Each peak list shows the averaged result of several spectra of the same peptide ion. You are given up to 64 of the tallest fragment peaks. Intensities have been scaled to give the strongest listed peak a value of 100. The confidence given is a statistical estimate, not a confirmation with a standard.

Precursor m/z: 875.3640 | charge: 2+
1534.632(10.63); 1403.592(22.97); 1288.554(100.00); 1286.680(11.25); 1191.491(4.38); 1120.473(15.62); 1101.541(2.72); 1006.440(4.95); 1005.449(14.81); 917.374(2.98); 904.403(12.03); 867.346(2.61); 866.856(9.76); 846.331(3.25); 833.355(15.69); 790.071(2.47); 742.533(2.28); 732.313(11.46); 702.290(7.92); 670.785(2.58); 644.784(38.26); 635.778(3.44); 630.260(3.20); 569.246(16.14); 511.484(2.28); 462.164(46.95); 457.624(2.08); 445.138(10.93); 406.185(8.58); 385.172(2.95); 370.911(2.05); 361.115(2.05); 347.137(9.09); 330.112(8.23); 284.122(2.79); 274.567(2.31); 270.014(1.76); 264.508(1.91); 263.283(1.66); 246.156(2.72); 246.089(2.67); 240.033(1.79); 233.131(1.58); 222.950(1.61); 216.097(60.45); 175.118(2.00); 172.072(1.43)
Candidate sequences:
1) TNMDPADTATYYC(+57.02)AR (prob. 99%)
Chemical formula: C72H108N20O27S2; Share of listed intensity explained: 92%
Marked peaks:
1534.632(10.63) "y13"; 1403.592(22.97) "y12"; 1288.554(100.00) "y11"; 1286.680(11.25) "unknown"; 1191.491(4.38) "y10"; 1120.473(15.62) "y9"; 1101.541(2.72) "unknown"; 1006.440(4.95) "y8 13C"; 1005.449(14.81) "y8"; 917.374(2.98) "b9"; 904.403(12.03) "y7"; 867.346(2.61) "parent-NH3 2+ 13C"; 866.856(9.76) "parent-NH3 2+"; 846.331(3.25) "b8"; 833.355(15.69) "y6"; 790.071(2.47) "unknown"; 742.533(2.28) "unknown"; 732.313(11.46) "y5"; 702.290(7.92) "y12 2+"; 670.785(2.58) "unknown"; 644.784(38.26) "y11 2+"; 635.778(3.44) "y11-H2O 2+"; 630.260(3.20) "b6"; 569.246(16.14) "y4"; 511.484(2.28) "unknown"; 462.164(46.95) "b4"; 457.624(2.08) "unknown"; 445.138(10.93) "b4-NH3"; 406.185(8.58) "y3"; 385.172(2.95) "int. PADT"; 370.911(2.05) "unknown"; 361.115(2.05) "int. NMD"; 347.137(9.09) "b3"; 330.112(8.23) "b3-NH3"; 284.122(2.79) "int. DPA"; 274.567(2.31) "unknown"; 270.014(1.76) "unknown"; 264.508(1.91) "unknown"; 263.283(1.66) "unknown"; 246.156(2.72) "y2"; 246.089(2.67) "int. NM"; 240.033(1.79) "unknown"; 233.131(1.58) "unknown"; 222.950(1.61) "unknown"; 216.097(60.45) "b2"; 175.118(2.00) "y1"; 172.072(1.43) "unknown"

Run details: The fragments were produced by HCD.